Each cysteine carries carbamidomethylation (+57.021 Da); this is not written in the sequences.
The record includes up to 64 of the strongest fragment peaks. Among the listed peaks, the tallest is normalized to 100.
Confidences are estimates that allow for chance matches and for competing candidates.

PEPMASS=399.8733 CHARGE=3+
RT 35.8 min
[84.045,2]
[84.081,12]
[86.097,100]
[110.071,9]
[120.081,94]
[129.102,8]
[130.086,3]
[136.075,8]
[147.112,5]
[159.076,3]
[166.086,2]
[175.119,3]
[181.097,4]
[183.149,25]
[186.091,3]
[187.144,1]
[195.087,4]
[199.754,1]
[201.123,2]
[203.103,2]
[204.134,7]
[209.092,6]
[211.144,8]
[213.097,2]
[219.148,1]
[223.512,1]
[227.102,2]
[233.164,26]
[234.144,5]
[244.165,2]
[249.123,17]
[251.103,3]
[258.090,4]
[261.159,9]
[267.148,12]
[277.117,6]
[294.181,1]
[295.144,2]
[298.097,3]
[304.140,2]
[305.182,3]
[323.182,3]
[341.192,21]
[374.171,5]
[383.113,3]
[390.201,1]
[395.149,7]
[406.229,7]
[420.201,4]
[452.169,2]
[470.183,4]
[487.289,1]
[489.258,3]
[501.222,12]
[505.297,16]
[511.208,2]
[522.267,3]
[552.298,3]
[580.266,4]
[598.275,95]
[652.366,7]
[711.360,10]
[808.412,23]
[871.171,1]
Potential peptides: {"IFEPLPCHGK": "99%"}
Error: -2.6 ppm; Bond coverage: 8 of 9; Measured neutral mass: 1196.598 Da; Order not fixed by the main ion series: I1-F2
Matched peaks: 84.045 imm(E-H2O); 84.081 imm(K-NH3); 86.097 imm(L/I); 110.071 imm(H); 120.081 imm(F); 129.102 y1-H2O; 130.086 y1-NH3; 147.112 y1; 183.149 internal PL-CO; 195.087 internal HG; 204.134 y2; 209.092 internal EP-H2O; 211.144 internal PL; 227.102 internal EP; 233.164 a2; 249.123 internal FE-CO; 258.090 internal PC; 261.159 b2; 277.117 internal FE; 298.097 internal CH; 323.182 y3-H2O; 341.192 y3; 374.171 internal FEP; 390.201 b3; 395.149 internal PCH; 452.169 internal PCHG; 501.222 y4; 598.275 y5; 711.360 y6; 808.412 y7
Another precursor seems to contribute: FFVTASK [z=2] - 234.144 y2; 295.144 b2; 305.182 y3; 406.229 y4; 505.297 y5; 652.366 y6

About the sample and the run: The specimen is from Schistosoma mansoni. Conditions of this sample: material: esophageal fragment of adult worm; time: adult, 45 days after mouse infection. For digestion, trypsin was used. Instrument: Q Exactive HF.